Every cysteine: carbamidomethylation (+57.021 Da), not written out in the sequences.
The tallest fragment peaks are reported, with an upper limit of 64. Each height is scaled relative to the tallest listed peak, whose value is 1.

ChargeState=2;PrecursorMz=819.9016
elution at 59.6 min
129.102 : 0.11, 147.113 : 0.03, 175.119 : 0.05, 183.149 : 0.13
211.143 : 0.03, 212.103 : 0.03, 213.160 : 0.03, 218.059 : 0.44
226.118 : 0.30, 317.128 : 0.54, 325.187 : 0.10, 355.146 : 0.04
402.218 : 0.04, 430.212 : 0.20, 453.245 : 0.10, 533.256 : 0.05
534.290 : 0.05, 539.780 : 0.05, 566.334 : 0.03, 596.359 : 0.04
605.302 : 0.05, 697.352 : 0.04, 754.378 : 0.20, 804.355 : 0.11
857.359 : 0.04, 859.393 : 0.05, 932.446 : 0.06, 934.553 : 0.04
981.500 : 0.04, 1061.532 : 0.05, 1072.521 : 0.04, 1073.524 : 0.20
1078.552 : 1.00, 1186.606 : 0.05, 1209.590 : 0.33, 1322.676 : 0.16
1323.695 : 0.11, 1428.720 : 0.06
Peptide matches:
1. GCVLMPNIGYGSDKK | 99%
Monoisotopic mass: 1637.7905 Da; Mass error: -1.2 ppm; Bond coverage: 9 of 14; Measured neutral mass: 1637.789 Da; Residues whose order the peaks leave open: G1-C2, N7-I8, G11-K14
Peak labels: y1-H2O+ (129.102); y1+ (147.113); internal-PN (212.103); internal-VL (213.160); b2+ (218.059); b3+ (317.128); internal-PNI (325.187); a4+ (402.218); b4+ (430.212); y5+ (534.290); y10++ (539.780); y11++ (605.302); y6+ (697.352); y7+ (754.378); y9+ (981.500); y10-NH3+ (1061.532); y10+ (1078.552); y11+ (1209.590); y12+ (1322.676)

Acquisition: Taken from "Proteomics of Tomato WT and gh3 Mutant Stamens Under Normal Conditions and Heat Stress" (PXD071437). The sample is from Solanum lycopersicum. Stamens ground, lysed in SDT buffer, FASP tryptic digestion, nano-UPLC coupled to Q Exactive Plus orbitrap mass spectrometer. The sample: strain: Micro-Tom; material: stamens from 10 mm floral buds. Digestion was done with trypsin.